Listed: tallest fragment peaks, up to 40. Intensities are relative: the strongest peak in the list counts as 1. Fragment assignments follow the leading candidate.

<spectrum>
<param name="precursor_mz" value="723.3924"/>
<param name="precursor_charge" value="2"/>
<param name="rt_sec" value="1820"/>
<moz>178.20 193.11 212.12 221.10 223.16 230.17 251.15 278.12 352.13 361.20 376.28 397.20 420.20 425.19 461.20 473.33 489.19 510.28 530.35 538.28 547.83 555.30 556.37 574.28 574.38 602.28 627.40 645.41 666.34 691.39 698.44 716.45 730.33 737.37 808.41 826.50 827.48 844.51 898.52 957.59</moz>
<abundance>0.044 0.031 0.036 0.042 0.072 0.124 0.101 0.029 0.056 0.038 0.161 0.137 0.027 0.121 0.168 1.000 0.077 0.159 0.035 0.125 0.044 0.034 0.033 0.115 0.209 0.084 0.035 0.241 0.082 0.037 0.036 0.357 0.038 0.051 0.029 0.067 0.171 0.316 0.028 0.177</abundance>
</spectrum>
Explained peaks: 376.28 (y1 +K(+229.16)) | 473.33 (y2 +P) | 574.38 (y3 +T) | 645.41 (y4 +A) | 716.45 (y5 +A) | 844.51 (y6 +Q) | 957.59 (y7 +L) | 547.83 (y8 2+ +H) | 352.13 (b3 +FGM(+15.99)) | 489.19 (b4 +H) | 602.28 (b5 +L) | 730.33 (b6 +Q) | 556.37 (y3-H2O) | 627.40 (y4-H2O) | 698.44 (y5-H2O) | 826.50 (y6-H2O) | 827.48 (y6-NH3) | 425.19 (b4-CH4SO) | 538.28 (b5-CH4SO) | 666.34 (b6-CH4SO) | 737.37 (b7-CH4SO) | 808.41 (b8-CH4SO) | 461.20 (a4) | 574.28 (a5) | 691.39 (prec-CH4SO 2+) | 223.16 (int. HL-CO) | 251.15 (int. HL) | 230.17 (tag ion)
Match: FGM(+15.99)HLQAATPK(+229.16)
Probability: 0.99
Modifications: oxidation on M3 and a TMT 6/10/11-plex tag on K11
Formula: C62[13C]4H105N16[15N]O17S
Theoretical neutral mass: 1444.7700 Da
Precursor mass error: +0.2 ppm
Intensity explained: 87%
Bonds covered: 8 of 10
Neutral mass: 1444.770 Da
Residues whose order the peaks leave open: F1-M3

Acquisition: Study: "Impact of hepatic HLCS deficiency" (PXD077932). Sample: Mus musculus. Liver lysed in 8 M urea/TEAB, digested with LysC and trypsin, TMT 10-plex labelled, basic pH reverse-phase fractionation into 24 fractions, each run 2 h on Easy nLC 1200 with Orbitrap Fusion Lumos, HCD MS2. Conditions of this sample: run type: fraction series; material: liver; genotype: Hlcs floxed; time: 24 h fasted; tmt mix: eGFP-injected control and iCre-injected Hlcs liver knockout; fraction: 14. The proteins underwent trypsin digestion. Instrument used: Orbitrap Fusion Lumos. Fragmentation used: HCD.